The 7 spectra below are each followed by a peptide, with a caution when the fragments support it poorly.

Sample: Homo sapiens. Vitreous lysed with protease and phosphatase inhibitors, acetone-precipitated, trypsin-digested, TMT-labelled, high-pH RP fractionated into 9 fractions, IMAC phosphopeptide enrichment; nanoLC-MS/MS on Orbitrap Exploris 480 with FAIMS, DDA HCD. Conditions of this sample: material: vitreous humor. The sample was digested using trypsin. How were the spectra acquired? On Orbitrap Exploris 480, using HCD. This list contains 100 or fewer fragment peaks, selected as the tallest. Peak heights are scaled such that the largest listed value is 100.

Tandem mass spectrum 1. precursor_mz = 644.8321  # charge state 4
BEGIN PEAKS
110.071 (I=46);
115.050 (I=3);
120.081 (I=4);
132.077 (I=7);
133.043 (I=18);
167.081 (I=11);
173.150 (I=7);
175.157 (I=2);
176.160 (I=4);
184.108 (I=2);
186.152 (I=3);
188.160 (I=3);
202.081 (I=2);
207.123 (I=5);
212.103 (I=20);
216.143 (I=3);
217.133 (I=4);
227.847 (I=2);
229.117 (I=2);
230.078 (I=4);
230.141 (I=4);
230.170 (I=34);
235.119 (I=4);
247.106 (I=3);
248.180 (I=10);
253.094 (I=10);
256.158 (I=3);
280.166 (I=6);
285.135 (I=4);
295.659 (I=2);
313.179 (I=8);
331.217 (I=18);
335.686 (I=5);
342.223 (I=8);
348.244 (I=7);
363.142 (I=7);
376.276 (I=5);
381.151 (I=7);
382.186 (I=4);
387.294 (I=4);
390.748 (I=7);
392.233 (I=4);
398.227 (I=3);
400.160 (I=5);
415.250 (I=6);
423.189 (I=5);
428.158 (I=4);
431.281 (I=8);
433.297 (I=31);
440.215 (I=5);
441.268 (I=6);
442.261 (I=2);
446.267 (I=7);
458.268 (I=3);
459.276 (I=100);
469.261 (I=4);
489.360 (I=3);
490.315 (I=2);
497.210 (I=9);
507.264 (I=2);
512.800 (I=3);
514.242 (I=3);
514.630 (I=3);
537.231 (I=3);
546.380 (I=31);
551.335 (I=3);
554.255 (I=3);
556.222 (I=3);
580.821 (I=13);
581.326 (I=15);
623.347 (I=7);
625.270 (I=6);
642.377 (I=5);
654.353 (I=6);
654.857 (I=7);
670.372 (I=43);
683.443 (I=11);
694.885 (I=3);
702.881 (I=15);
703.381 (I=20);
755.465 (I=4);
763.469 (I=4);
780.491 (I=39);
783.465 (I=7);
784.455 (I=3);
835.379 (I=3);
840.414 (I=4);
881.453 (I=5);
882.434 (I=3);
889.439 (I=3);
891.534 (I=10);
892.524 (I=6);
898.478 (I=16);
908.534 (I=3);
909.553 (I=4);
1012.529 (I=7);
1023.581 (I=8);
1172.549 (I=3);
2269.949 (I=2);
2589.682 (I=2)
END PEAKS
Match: [TMT6plex]-TQPNLDNC[Carbamidomethyl]PFHDQPH[Carbamidomethyl]LK[TMT6plex]
Probability: 0.60
Runners-up: something else (confidence 0.40)
What each peak is:
ion	m/z
y1 +K[TMT6plex]	376.276
y2 +L	489.360
y3 +H[Carbamidomethyl]	683.443
y3^2+	342.223
y4 +P	780.491
y4^2+	390.748
y6 +DQ	1023.581
y7^2+ +H	580.821
y8^2+ +F	654.353
y9^2+ +P	702.881
b1 +[TMT6plex]-T	331.217
b2 +Q	459.276
b4 +PN	670.372
b5 +L	783.465
b6 +D	898.478
b7 +N	1012.529
b8 +C[Carbamidomethyl]	1172.549
y4-17	763.469
y5-17	891.534
y5-17^2+	446.267
b2-18	441.268
b6-17	881.453
a2	431.281
a4	642.377
a5	755.465
internal-PN-28	184.108
internal-DN-28	202.081
internal-PN	212.103
internal-LD	229.117
internal-DN	230.078
internal-HD	253.094
internal-FH	285.135
internal-HDQ	381.151
internal-PFH	382.186
internal-FHD	400.160
internal-PNLD	440.215
internal-PFHD	497.210
internal-PNLDN	554.255
internal-PFHDQ	625.270
immonium H	110.071
immonium F	120.081
immonium C(cam)	133.043
intact tag	230.170
y7^2+ 13C	581.326
y8^2+ 13C	654.857
y9^2+ 13C	703.381

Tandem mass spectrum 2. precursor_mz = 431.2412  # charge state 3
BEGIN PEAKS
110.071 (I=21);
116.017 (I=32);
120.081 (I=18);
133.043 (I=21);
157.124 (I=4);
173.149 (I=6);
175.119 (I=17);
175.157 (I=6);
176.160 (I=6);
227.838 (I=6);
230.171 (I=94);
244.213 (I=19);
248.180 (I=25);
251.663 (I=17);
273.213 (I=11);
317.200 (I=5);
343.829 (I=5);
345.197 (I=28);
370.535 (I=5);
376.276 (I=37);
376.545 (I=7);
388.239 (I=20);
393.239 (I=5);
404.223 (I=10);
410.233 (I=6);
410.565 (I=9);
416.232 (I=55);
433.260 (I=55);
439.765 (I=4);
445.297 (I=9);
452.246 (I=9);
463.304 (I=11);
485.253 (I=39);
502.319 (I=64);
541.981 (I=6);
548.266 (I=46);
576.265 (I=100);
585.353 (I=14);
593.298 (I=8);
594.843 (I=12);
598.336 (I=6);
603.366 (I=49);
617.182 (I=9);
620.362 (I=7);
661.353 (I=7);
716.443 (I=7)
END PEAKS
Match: [TMT6plex]-DAC[Carbamidomethyl]LTGS[Dehydrated]K[TMT6plex]
Probability: 0.85
Runners-up: something else (confidence 0.15)
What each peak is:
ion	m/z
y1 +K[TMT6plex]	376.276
y2 +S[Dehydrated]	445.297
y3 +G	502.319
y3^2+	251.663
y4 +T	603.366
b1 +[TMT6plex]-D	345.197
b2 +A	416.232
b3 +C[Carbamidomethyl]	576.265
y4-18	585.353
a1	317.200
a2	388.239
a3	548.266
immonium C(cam)	133.043
intact tag	230.171

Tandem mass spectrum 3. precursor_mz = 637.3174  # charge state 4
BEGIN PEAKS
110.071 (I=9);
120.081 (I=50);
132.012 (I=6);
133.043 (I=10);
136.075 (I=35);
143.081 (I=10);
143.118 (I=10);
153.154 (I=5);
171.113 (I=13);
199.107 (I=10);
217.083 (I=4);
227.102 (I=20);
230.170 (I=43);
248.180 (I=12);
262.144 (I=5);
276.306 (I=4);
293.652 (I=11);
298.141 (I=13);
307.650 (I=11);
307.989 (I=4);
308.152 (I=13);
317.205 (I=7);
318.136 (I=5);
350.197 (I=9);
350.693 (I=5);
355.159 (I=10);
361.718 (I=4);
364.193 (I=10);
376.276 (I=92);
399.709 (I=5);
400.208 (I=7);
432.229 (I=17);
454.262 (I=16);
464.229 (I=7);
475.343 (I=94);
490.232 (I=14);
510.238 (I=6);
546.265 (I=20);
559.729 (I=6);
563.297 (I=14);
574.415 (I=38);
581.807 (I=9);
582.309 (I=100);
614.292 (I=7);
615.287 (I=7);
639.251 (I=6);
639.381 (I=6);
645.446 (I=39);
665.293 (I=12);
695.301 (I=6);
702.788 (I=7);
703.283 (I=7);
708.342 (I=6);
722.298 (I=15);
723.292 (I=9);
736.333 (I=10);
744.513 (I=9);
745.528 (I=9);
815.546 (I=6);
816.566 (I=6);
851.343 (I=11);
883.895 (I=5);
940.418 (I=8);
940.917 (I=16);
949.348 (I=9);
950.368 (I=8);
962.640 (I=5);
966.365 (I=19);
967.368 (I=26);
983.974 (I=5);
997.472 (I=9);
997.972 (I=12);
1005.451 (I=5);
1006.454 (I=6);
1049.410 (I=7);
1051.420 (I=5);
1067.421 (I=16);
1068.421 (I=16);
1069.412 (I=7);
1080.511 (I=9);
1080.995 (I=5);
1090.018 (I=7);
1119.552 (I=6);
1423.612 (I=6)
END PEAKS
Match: [TMT6plex]-SDNC[Carbamidomethyl]EDTPEAGYFAIAVVK[TMT6plex] at M+2
Probability: 0.90
What each peak is:
ion	m/z
y1 +K[TMT6plex]	376.276
y2 +V	475.343
y3 +V	574.415
y4 +A	645.446
b1 +[TMT6plex]-S	317.205
b2 +D	432.229
b3 +N	546.265
b6 +C[Carbamidomethyl]ED	950.368
b7 +T	1051.420
internal-PEA	298.141
internal-PEAG	355.159
internal-PEAGYF	665.293
immonium F	120.081
immonium C(cam)	133.043
immonium Y	136.075
intact tag	230.170

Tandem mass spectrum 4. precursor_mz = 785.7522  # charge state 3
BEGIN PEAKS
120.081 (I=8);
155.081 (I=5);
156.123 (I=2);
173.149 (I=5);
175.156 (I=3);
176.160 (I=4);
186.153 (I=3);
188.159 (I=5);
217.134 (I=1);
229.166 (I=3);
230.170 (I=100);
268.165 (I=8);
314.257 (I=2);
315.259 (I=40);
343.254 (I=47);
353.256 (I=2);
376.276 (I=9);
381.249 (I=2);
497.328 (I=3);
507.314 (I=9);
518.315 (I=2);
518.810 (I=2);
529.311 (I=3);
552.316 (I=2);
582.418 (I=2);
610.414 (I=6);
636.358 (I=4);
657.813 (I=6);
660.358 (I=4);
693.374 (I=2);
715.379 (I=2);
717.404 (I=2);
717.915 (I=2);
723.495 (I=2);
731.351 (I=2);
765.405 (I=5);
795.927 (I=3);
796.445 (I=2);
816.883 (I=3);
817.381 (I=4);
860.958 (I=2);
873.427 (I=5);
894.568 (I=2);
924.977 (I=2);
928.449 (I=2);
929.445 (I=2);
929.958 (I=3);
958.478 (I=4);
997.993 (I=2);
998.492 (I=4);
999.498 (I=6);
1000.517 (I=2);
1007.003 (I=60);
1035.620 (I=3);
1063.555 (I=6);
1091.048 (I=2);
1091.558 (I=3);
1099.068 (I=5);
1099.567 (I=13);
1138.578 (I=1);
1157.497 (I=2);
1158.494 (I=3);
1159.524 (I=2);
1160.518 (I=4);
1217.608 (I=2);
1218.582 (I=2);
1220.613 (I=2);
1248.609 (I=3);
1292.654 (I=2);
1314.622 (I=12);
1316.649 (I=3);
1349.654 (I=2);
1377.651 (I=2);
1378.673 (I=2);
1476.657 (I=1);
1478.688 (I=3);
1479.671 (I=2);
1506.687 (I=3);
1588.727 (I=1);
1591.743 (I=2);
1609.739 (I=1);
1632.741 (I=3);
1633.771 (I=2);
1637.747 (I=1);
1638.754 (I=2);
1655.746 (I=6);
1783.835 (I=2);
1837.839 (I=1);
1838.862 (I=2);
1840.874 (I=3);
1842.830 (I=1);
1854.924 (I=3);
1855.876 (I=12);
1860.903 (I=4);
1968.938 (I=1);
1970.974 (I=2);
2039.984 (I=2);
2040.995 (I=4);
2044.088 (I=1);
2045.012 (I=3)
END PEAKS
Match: [TMT6plex]-LPGLLGNFPGPFEEEMK[TMT6plex], carrying a sodium ion in place of a proton (+21.982 Da) at an undetermined site
Probability: 0.90
What each peak is:
ion	m/z
y1 +K[TMT6plex]	376.276
y2 +M	507.314
y3 +E	636.358
y4 +E	765.405
y9	1314.622
y9^2+	657.813
y10^2+ +F	731.351
y12 +GN	1632.741
y12^2+	816.883
y13^2+ +L	873.427
y14^2+ +L	929.958
y15^2+ +G	958.478
y16^2+ +P	1007.003
b1 +[TMT6plex]-L	343.254
b3 +PG	497.328
b4 +L	610.414
b5 +L	723.495
b7 +GN	894.568
y16-18^2+	997.993
y16-17^2+	998.492
a1	315.259
a4	582.418
internal-PG	155.081
internal-PGL	268.165
internal-PGLL	381.249
internal-PGLLGN	552.316
immonium F	120.081
intact tag	230.170
y12^2+ 13C	817.381

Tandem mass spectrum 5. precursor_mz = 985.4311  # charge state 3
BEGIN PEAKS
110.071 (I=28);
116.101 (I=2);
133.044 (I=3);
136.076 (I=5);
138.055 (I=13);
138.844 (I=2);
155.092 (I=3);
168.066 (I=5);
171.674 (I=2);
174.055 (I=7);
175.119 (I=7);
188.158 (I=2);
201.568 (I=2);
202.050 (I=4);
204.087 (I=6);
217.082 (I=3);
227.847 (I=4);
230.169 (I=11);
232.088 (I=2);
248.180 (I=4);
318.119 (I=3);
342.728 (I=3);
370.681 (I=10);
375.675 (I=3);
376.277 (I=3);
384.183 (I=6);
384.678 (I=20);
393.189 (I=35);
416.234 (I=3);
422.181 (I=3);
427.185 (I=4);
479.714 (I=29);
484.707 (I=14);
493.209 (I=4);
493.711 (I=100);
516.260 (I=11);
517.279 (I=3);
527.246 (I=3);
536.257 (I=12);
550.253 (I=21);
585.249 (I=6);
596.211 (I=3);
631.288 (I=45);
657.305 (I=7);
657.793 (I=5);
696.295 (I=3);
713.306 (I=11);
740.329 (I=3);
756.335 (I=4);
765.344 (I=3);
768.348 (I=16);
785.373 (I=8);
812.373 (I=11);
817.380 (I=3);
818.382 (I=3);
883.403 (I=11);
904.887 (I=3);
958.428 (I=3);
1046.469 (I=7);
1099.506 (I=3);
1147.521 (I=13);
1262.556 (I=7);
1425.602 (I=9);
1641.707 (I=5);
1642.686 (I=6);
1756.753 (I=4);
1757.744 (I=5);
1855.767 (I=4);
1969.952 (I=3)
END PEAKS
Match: [TMT6plex]-GNDDHW[Dioxidation]IVDTDYDTYAVQYSC[Carbamidomethyl]R
Probability: 0.90
What each peak is:
ion	m/z
y1 +R	175.119
y3 +SC[Carbamidomethyl]	422.181
y4 +Y	585.249
y5 +Q	713.306
y6 +V	812.373
y7 +A	883.403
y8 +Y	1046.469
y9 +T	1147.521
y10 +D	1262.556
y11 +Y	1425.602
y13 +TD	1641.707
y15 +VD	1855.767
b3 +[TMT6plex]-GND	516.260
b4 +D	631.288
b5 +H	768.348
b5^2+	384.678
b6^2+ +W[Dioxidation]	493.711
b7 +I	1099.506
b7^2+	550.253
b9^2+ +VD	657.305
b11^2+ +TD	765.344
y2-17	318.119
b5-18^2+	375.675
b6-18^2+	484.707
b11-18^2+	756.335
internal-DT	217.082
immonium H	110.071
immonium C(cam)	133.044
immonium Y	136.076
intact tag	230.169

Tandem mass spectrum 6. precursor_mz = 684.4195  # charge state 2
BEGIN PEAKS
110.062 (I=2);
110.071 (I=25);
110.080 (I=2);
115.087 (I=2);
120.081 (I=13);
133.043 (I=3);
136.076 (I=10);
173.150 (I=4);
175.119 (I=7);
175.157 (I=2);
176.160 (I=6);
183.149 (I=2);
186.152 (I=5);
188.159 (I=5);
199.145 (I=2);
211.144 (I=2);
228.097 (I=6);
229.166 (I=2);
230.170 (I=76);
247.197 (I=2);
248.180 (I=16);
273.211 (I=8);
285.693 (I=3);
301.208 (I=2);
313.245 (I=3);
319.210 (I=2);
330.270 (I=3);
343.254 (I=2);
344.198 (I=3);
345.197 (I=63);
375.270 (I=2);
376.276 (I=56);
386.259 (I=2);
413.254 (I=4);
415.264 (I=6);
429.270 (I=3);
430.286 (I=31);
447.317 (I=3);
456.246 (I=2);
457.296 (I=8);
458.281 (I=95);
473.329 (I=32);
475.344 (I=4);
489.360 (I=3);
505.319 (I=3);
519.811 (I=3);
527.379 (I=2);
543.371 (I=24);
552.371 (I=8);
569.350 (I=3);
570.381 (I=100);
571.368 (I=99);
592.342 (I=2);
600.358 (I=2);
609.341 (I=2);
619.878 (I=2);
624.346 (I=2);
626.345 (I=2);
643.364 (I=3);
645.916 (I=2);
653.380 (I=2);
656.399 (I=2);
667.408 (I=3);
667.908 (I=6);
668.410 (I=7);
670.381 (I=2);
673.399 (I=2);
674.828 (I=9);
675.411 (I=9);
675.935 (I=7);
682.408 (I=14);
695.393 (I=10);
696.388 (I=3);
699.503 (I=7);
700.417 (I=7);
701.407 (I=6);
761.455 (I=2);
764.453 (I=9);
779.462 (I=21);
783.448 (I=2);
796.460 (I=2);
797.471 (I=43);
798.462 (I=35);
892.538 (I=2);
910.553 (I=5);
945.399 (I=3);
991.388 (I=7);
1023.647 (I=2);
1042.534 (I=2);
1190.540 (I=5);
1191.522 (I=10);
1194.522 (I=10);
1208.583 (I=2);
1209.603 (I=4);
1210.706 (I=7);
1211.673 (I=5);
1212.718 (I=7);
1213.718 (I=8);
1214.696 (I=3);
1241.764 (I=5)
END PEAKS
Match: unassigned

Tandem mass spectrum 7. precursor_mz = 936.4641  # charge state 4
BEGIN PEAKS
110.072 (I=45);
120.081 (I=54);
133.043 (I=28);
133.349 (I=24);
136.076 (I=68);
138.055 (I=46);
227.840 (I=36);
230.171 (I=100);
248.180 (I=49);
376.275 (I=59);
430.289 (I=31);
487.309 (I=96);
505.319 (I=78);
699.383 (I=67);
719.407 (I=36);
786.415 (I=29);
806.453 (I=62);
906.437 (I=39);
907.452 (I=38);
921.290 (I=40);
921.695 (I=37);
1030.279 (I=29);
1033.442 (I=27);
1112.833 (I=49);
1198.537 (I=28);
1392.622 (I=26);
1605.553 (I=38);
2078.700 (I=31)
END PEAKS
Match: [TMT6plex]-SLGPN[Deamidated]SC[Carbamidomethyl]SANGPGLYLIHGPNLYC[Carbamidomethyl]YSDVEK[TMT6plex] at M+1
Probability: 0.80
Runners-up: [TMT6plex]-SLGPN[Deamidated]SC[Carbamidomethyl]SAN[Deamidated]GPGLYLIHGPNLYC[Carbamidomethyl]YSDVEK[TMT6plex] (confidence 0.05); something else (confidence 0.15)
What each peak is (best match):
ion	m/z
y1 +K[TMT6plex]	376.275
y2 +E	505.319
y4 +DV	719.407
y5 +S	806.453
b2 +[TMT6plex]-SL	430.289
b3 +G	487.309
b5 +PN[Deamidated]	699.383
b6 +S	786.415
immonium H	110.072
immonium C(cam)	133.043
immonium Y	136.076
intact tag	230.171